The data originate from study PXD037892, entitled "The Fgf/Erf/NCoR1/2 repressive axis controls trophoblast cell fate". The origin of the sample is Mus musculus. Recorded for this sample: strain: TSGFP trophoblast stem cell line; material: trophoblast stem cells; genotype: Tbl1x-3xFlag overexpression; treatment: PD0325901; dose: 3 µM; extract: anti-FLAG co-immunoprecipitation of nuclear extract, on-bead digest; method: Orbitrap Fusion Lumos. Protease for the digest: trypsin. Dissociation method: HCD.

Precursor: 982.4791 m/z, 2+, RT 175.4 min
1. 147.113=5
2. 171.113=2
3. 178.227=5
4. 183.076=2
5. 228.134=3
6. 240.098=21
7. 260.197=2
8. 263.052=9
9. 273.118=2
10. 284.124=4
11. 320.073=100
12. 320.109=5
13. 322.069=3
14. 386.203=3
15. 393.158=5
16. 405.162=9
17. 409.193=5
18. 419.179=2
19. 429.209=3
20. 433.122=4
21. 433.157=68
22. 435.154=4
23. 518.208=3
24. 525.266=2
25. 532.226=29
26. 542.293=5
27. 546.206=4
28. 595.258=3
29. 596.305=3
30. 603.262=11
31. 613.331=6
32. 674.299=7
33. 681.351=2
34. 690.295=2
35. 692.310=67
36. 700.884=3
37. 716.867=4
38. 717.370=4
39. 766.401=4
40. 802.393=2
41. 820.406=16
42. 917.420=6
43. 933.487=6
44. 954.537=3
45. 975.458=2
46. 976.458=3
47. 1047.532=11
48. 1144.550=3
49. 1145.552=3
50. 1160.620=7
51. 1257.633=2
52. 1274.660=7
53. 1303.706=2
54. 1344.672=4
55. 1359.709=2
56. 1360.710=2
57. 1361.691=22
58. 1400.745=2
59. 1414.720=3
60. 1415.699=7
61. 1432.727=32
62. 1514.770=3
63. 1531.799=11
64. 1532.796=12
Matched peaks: 147.113 y1 | 171.113 internal GL | 228.134 internal NL | 260.197 y2 | 263.052 b2 | 273.118 internal ASN | 284.124 internal PGE | 320.073 b3 | 320.109 internal C[+45.9877]GL | 386.203 internal ASNL | 405.162 a4 | 409.193 y3 | 419.179 internal C[+45.9877]GLV | 429.209 internal SNLN | 433.122 internal PGEC[+45.9877] | 433.157 b4 | 532.226 b5 | 546.206 internal PGEC[+45.9877]L | 595.258 y5 | 603.262 b6 | 674.299 y6-H2O | 681.351 y12 2+ | 690.295 b7 | 692.310 y6 | 716.867 y13 2+ | 717.370 y13 2+ M+1 | 766.401 y14 2+ | 802.393 y7-H2O | 820.406 y7 | 917.420 b9 | 933.487 y8 | 1047.532 y9 | 1144.550 b11 | 1145.552 b11 M+1 | 1160.620 y10 | 1257.633 y11-NH3 | 1274.660 y11 | 1344.672 y12-NH3 | 1361.691 y12 | 1414.720 y13-H2O | 1415.699 y13-NH3 | 1432.727 y13 | 1514.770 y14-NH3 | 1531.799 y14 | 1532.796 y14 M+1
Top hit: [+42.0106]-AC[+45.9877]GLVASNLNLKPGEC[+45.9877]LK
Certainty: 99%
Modifications: acetylation on the N-terminus, methylthio (MMTS) blocking on C2 and methylthio (MMTS) blocking on C16 | Formula: C82H142N22O25S4 | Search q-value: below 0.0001 | Source protein: Galectin-1 (Lgals1, P16045) | Protein positions: 2-19 | Protein's organism: Mus musculus | Measured neutral mass: 1962.944 Da